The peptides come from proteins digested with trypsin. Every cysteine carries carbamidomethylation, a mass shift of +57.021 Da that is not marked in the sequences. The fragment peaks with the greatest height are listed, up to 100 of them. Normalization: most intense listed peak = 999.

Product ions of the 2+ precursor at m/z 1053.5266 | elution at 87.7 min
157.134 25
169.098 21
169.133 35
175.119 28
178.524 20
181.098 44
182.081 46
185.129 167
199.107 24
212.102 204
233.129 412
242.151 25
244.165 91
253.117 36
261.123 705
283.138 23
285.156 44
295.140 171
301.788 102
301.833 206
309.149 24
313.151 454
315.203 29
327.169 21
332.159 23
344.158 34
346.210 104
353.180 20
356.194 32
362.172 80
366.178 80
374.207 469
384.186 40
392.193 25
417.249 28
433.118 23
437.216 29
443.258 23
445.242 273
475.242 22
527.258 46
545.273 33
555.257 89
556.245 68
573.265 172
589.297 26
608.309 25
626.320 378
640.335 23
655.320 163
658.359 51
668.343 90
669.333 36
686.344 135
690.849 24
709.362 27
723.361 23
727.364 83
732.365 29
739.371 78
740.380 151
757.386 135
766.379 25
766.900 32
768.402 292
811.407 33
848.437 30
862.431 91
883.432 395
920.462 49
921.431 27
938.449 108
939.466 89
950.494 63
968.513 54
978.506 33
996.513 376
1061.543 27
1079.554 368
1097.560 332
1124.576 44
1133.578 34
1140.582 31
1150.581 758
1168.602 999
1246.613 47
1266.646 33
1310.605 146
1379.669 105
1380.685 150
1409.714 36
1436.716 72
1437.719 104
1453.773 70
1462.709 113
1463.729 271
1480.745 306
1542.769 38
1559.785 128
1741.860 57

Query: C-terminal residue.
Tyrosine, written Y.

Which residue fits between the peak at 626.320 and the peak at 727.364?
For a gap of 101.044, the match is threonine (T), with residue mass 101.048.

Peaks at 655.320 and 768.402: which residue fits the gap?
A gap of 113.082 fits leucine or isoleucine (L/I), residue mass 113.084.

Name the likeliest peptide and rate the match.
FAGLEHLDLTAPNTPYIAY
Probability correct: 99%

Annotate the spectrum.
157.13: internal-IA-CO, 169.10: internal-AP, 181.10: internal-TP-H2O, 182.08: y1, 185.13: internal-IA, 199.11: internal-TP, 212.10: internal-PN, 233.13: internal-PY-CO, 242.15: internal-AGL, 253.12: y2, 261.12: internal-PY, 283.14: internal-APN, 295.14: internal-PNT-H2O, 313.15: internal-PNT, 344.16: internal-TPY-H2O, 362.17: internal-TPY, 366.18: internal-HLD, 374.21: internal-PYI, 384.19: internal-TAPN, 437.22: internal-GLEH, 445.24: internal-PYIA, 573.27: internal-PNTPY, 626.32: y5, 655.32: b6, 686.34: internal-PNTPYI, 709.36: y6-H2O, 727.36: y6, 732.37: b14-NH3(2+), 768.40: b7, 862.43: b16-NH3(2+), 883.43: b8, 920.46: y8-H2O, 921.43: y8-NH3, 938.45: y8, 968.51: a9, 978.51: b9-H2O, 996.51: b9, 1079.55: b10-H2O, 1097.56: b10, 1150.58: b11-H2O, 1168.60: b11, 1379.67: b13, 1462.71: b14-H2O, 1463.73: b14-NH3, 1480.75: b14, 1559.79: b15-H2O

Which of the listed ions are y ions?
y1, y2, y5, y6 and y8.

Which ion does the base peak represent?
At m/z 1168.602 the ion is b11, which denotes the first 11 residues (FAGLEHLDLTA), charge 1+.

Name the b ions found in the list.
b6, b7, b8, b9, b10, b11, b13 and b14.

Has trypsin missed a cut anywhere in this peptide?
Count: 0.